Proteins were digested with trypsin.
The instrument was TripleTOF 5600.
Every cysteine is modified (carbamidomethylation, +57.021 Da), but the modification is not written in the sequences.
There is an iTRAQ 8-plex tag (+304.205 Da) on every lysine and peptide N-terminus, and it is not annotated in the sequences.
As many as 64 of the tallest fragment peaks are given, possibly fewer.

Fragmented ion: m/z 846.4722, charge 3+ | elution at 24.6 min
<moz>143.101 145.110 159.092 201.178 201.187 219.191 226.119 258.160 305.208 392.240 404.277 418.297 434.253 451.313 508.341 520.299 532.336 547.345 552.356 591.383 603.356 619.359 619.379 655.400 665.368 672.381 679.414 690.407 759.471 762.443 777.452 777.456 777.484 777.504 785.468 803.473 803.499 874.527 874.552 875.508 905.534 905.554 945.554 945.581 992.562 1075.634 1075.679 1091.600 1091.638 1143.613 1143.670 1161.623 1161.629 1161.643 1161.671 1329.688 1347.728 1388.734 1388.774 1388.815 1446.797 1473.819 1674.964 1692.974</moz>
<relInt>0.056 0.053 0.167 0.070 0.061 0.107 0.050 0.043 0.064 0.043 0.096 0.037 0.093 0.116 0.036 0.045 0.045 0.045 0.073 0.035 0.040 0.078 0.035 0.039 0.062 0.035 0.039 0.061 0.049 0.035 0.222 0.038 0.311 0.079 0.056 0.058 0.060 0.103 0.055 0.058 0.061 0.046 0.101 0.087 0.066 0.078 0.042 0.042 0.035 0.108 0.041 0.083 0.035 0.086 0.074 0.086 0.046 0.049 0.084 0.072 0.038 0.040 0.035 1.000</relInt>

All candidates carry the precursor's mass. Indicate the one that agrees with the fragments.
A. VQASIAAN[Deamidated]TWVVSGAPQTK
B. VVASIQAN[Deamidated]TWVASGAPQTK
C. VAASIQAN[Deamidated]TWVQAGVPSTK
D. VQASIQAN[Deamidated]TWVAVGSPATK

Chosen: A (VQASIAAN[Deamidated]TWVVSGAPQTK). Count of matched b and y ions: 15 for A, 6 for B, 9 for C and 6 for D.

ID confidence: high, 95%
Assignments:
- 159.092: immonium W
- 226.119: int. GAP
- 404.277: b1
- 451.313: y1
- 532.336: b2
- 552.356: y2
- 690.407: b4
- 759.471: y4-18
- 777.484: y4
- 785.468: b5-18
- 803.499: b5
- 874.527: b6
- 905.534: y6
- 945.554: b7
- 992.562: y7
- 1091.638: y8
- 1143.613: b9-18
- 1161.643: b9
- 1329.688: b10-18
- 1347.728: b10
- 1446.797: b11